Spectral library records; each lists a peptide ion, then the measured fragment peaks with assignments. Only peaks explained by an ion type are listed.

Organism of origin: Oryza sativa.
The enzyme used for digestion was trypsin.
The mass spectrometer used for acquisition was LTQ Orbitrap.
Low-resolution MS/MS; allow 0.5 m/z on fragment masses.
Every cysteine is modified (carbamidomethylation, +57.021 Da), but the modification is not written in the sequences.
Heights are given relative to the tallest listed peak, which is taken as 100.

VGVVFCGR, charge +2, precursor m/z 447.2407
369.3 4 y6++
375.2 9 y3-NH3
392.3 5 y3
437.8 100 precursor-H2O++
502.2 3 b5
539.3 39 y4
638.2 21 y5
737.4 7 y6
794.5 5 y7
Chance of being right: 99%

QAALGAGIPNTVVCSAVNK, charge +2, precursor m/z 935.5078
424.2 3 b5-NH3
495.2 4 b6-NH3
552.1 7 b7-NH3
569.3 1 b7
664.4 15 b8-H2O
678.1 3 y6
682.3 19 b8
777.5 6 y7
800.5 4 y16++
835.9 3 y17++
926.3 10 precursor-H2O++
1075.5 3 b12-H2O
1093.4 3 b12
1170.5 2 y11-H2O
1175.6 2 b13-NH3
1188.5 100 y11
1192.6 2 b13
1301.4 9 y12
1358.6 16 y13
1486.5 6 y15
1609.5 2 b17
Chance of being right: 99%

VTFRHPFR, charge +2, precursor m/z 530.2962
175.2 19 y1
402.3 4 y3-NH3
419.3 18 y3
420.4 4 y3 isotope
504.3 20 b4
505.4 3 b4 isotope
521.6 100 precursor-H2O++
556.4 28 y4
557.5 9 y4 isotope
624.4 4 b5-NH3
641.3 17 b5
642.5 5 b5 isotope
695.4 4 y5-NH3
842.5 8 y6-NH3
843.6 4 y6-NH3 isotope
857.5 6 a7
885.5 38 b7
886.5 16 b7 isotope
Chance of being right: 99%

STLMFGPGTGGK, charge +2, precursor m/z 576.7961
261.1 11 y3
284.2 13 b3-H2O
302.2 12 b3
362.3 8 y4
419.2 8 y5
433.1 18 b4
482.8 35 y10++
516.3 30 y6
562.1 16 b5-H2O
568.0 81 precursor-H2O++
619.2 9 b6-H2O
716.2 9 b7-H2O
720.3 100 y8
721.4 14 y8 isotope
851.3 45 y9
852.2 6 y9 isotope
892.3 10 b9
964.5 17 y10
Chance of being right: 99%

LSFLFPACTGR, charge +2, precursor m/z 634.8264
330.2 3 b3-H2O
348.1 4 b3
404.9 2 y7++
433.3 5 a4
534.8 6 y9++
564.3 2 y5
580.3 8 a5
590.3 12 b5-H2O
608.2 32 b5
609.4 1 b5 isotope
661.4 100 y6
662.5 3 y6 isotope
808.4 44 y7
809.5 2 y7 isotope
921.5 7 y8
Chance of being right: 99%